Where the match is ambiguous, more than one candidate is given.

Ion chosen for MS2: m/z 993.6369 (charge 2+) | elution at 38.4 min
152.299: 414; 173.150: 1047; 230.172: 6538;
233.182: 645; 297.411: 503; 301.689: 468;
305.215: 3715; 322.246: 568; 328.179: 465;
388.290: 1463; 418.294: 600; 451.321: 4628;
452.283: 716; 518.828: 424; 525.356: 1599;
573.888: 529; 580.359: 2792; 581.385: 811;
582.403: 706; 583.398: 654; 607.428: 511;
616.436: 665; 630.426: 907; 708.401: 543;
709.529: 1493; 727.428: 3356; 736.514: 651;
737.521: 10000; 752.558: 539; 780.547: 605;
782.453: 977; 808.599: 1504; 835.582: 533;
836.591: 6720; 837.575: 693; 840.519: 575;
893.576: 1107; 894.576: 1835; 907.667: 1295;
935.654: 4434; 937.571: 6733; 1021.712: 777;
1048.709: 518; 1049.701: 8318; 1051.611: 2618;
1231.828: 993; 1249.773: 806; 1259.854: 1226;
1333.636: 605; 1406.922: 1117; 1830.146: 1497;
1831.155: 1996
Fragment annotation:
m/z 451.321: y1
m/z 580.359: y2
m/z 727.428: y3
m/z 840.519: y4
m/z 937.571: y5
m/z 1051.611: y6
m/z 1249.773: y8
m/z 737.521: b1
m/z 836.591: b2
m/z 935.654: b3
m/z 1049.701: b4
m/z 525.356: b4²⁺
m/z 573.888: b5²⁺
m/z 1259.854: b6
m/z 630.426: b6²⁺
m/z 1406.922: b7
m/z 709.529: a1
m/z 808.599: a2
m/z 907.667: a3
m/z 1021.712: a4
m/z 305.215: tag ion
Best match: (tmtpro)-K(tmtpro)VVNPLFEK(tmtpro) - 0.99
Modified residues: a TMTpro tag on the N-terminus, a TMTpro tag on K1 and a TMTpro tag on K9
Formula: C75[13C]21H159N15[15N]6O22
Theoretical neutral mass: 1985.2495 Da
Precursor mass error: +4.9 ppm
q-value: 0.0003
Protein match: Large ribosomal subunit protein eL8 (Rpl7a, P12970)
Residues: 26-34
Taxon: Mus musculus
Measured neutral mass: 1985.259 Da
Residues whose order the peaks leave open: none

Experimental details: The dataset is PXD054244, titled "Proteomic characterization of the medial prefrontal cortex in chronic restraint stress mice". Source organism: Mus musculus. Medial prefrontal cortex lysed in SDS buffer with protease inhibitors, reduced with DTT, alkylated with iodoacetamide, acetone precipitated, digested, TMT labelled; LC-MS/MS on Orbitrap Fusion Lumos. Sample conditions: material: medial prefrontal cortex. The peptides result from digestion with trypsin. The data come from Orbitrap Fusion Lumos.